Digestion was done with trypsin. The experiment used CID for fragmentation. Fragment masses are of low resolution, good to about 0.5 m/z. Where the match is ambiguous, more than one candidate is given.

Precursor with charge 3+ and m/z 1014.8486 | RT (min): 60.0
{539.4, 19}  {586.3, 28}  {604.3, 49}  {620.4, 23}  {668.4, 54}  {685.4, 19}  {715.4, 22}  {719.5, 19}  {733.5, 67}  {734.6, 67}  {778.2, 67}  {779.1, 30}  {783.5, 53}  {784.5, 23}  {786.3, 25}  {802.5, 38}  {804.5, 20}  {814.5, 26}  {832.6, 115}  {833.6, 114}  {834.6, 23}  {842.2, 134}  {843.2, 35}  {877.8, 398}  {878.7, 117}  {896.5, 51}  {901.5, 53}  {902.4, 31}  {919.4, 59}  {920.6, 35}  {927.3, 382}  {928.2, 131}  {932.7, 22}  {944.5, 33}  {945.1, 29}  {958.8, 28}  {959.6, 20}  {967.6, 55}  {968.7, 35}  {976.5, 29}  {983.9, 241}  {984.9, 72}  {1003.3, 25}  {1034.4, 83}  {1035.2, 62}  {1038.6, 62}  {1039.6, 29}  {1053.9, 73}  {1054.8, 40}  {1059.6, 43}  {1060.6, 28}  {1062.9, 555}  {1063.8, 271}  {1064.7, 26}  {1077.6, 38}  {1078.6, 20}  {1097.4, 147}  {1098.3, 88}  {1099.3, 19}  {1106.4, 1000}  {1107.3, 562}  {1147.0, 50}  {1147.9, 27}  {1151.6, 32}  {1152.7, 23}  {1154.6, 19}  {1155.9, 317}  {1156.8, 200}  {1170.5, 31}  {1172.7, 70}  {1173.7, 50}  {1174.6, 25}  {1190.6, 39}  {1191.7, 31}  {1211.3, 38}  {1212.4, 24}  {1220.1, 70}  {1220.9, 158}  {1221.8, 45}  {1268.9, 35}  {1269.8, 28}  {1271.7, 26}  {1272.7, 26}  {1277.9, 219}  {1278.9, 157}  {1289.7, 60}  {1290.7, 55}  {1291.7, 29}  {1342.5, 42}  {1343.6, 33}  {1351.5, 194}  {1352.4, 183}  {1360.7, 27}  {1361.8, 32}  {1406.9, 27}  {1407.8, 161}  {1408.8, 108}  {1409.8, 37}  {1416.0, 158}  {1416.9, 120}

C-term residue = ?
R, arginine.

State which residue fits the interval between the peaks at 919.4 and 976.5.
The peaks are 57.1 apart, matching glycine (G) with residue mass 57.0.

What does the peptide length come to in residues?
Residue count: 29.

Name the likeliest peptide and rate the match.
* VLEFDEVSGTLVAQSGC[Carbamidomethyl]VLAALDEHVGAR, probability 99%

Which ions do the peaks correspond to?
668.4 y_6
783.5 y_7
896.5 y_8
967.6 y_9
1151.6 y_11
842.2 y_16++
877.8 y_17++
927.3 y_18++
983.9 y_19++
1034.4 y_20++
1062.9 y_21++
1106.4 y_22++
1155.9 y_23++
1277.9 y_25++
1351.5 y_26++
1416.0 y_27++
604.3 b_5
733.5 b_6
832.6 b_7
919.4 b_8
976.5 b_9
1077.6 b_10
1190.6 b_11
1289.7 b_12
1360.7 b_13
784.5 y_7 iso1
920.6 b_8 iso1
968.7 y_9 iso1
1078.6 b_10 iso1
1152.7 y_11 iso1
1191.7 b_11 iso1
1290.7 b_12 iso1